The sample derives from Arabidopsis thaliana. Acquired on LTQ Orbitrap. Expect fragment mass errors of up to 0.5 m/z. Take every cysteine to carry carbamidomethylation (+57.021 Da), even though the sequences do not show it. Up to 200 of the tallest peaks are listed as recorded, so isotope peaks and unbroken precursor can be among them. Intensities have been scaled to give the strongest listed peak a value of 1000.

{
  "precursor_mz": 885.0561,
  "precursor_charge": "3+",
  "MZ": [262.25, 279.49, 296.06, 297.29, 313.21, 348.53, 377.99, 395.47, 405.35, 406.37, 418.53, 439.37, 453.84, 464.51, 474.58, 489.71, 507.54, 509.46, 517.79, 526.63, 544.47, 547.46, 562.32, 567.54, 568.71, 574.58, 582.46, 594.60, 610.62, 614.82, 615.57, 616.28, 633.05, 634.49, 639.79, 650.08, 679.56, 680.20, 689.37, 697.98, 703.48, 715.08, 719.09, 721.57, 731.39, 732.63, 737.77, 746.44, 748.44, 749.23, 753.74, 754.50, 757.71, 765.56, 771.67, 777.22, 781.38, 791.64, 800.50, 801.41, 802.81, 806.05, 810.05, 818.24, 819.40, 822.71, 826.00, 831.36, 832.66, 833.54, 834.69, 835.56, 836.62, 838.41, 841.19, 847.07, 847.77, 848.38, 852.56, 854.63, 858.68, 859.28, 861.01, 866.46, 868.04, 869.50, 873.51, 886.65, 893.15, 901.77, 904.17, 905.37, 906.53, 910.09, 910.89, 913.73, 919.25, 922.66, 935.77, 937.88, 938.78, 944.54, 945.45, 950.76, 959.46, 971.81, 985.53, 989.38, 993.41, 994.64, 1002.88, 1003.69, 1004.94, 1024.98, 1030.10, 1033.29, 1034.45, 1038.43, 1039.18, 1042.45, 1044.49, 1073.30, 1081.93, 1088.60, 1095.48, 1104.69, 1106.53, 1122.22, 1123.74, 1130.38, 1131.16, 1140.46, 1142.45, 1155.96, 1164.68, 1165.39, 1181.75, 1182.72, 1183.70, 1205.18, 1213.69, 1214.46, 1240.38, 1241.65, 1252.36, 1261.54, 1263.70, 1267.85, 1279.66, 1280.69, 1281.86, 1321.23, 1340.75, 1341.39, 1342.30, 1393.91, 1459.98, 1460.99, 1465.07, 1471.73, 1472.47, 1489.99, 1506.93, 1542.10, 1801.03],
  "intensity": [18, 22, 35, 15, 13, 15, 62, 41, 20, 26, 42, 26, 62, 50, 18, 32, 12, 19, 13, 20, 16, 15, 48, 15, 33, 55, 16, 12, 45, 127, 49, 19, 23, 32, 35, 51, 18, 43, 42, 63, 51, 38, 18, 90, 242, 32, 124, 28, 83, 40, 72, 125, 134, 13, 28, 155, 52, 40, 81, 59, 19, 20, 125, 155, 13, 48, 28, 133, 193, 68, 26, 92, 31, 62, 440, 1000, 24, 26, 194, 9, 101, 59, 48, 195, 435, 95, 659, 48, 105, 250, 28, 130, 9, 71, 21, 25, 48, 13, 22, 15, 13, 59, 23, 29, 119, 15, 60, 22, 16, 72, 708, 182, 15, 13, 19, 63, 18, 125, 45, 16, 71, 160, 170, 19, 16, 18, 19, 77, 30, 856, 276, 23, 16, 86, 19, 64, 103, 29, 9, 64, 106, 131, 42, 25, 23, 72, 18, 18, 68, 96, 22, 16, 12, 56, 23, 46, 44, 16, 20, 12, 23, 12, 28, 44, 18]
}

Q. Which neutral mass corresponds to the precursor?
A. Subtract 1.00728 from the m/z and multiply the result by 3: 2652.146 Da.

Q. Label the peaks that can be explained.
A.
y6 731.39
y7 +S 818.24
y8 +S 905.37
y13^2 757.71
y16^2 +SNS 901.77
y18^2 +SD 1002.88
y19^2 +A 1038.43
y20^2 +S 1081.93
y20^3 721.57
y21^2 +P 1130.38
y22^2 +S(ph) 1213.69
b11 1140.46
y23-H3PO4^2 1214.46
b9-H3PO4 841.19
b16-H3PO4^2 826.00
b17-H3PO4^2 869.50
y7-H2O or y14^2 800.50
y7+i 819.40
y8+i 906.53

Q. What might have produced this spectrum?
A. QVS(ph)PSASDSNSRPLNQSSPSEQDR [0.98]

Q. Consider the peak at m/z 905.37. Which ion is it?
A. Ion y8 is the peak at m/z 905.37: the last 8 residues (SSPSEQDR), charge 1+.

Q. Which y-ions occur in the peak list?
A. y6, y7, y8, y13, y16, y18, y19, y20, y21 and y22.